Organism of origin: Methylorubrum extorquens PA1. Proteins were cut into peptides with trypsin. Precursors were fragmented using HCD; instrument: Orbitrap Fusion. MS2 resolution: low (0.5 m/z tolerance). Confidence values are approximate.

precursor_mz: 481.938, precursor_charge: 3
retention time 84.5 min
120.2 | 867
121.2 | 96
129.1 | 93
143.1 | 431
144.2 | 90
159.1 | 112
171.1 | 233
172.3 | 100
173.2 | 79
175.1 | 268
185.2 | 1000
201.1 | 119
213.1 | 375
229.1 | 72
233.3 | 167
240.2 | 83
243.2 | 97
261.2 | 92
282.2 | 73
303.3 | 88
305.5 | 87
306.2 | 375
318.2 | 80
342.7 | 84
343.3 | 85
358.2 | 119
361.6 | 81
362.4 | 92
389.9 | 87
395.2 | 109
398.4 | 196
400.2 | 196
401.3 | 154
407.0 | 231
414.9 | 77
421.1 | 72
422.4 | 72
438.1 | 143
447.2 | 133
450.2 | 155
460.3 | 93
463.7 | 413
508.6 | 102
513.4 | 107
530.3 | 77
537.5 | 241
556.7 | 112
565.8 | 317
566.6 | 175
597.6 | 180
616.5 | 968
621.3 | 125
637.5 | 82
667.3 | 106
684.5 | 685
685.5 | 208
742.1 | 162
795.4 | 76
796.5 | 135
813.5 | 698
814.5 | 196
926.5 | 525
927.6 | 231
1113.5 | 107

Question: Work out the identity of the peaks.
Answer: y1 +R (175.1); y2 +K (303.3); y3 +F (450.2); y5 +SF (684.5); y6 +E (813.5); y7 +L (926.5); y7++ (463.7); y8++ +F (537.5); y9++ +G (565.8); y10++ +T (616.5); b2 +LV (213.1); y5-NH3 (667.3); y6-H2O (795.4); a2 (185.2); F immonium (120.2); y5 isotope (685.5); y6 isotope (814.5); y7 isotope (927.6)

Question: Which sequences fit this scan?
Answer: LVTGFLESFFKR
ID confidence: 99%

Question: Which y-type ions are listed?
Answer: y1, y2, y3, y5, y6, y7, y8, y9 and y10.